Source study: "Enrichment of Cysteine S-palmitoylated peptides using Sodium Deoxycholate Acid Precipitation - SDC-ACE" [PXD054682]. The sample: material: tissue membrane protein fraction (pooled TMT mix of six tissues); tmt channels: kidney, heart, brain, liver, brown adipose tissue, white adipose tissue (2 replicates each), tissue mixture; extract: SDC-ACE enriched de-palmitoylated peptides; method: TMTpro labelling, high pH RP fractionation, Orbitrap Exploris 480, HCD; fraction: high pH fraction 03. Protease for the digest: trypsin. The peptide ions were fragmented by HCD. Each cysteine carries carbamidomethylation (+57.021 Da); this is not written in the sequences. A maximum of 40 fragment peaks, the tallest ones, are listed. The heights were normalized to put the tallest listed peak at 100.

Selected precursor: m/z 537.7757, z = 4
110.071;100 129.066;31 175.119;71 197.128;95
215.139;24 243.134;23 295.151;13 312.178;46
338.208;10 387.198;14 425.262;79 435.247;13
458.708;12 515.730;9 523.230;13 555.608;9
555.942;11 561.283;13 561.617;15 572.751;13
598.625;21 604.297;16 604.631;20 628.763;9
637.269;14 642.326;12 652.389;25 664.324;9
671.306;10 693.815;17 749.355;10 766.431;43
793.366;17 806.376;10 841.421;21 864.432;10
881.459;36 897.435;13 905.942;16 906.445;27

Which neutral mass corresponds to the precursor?
Result 2147.074 Da; calc: (m/z − 1.00728) × 4.

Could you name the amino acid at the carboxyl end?
It is arginine (R).

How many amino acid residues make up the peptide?
17 residues.

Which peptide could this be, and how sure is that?
* (pyro)-QILEALRYCHDNNIIHR	very high, 99%

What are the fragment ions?
immonium H = 110.071, y1 = 175.119, a2 = 197.128, internal LE-CO = 215.139, internal LE = 243.134, y2-NH3 = 295.151, y2 = 312.178, b3 = 338.208, y3 = 425.262, y13+++ = 561.283, y13+++ isotope = 561.617, y14+++ = 604.297, y14+++ isotope = 604.631, y5 = 652.389, y10++ = 671.306, y11++ = 749.355, y6 = 766.431, y13++ = 841.421, y7-NH3 = 864.432, y7 = 881.459, y14-NH3++ = 897.435, y14++ = 905.942, y14++ isotope = 906.445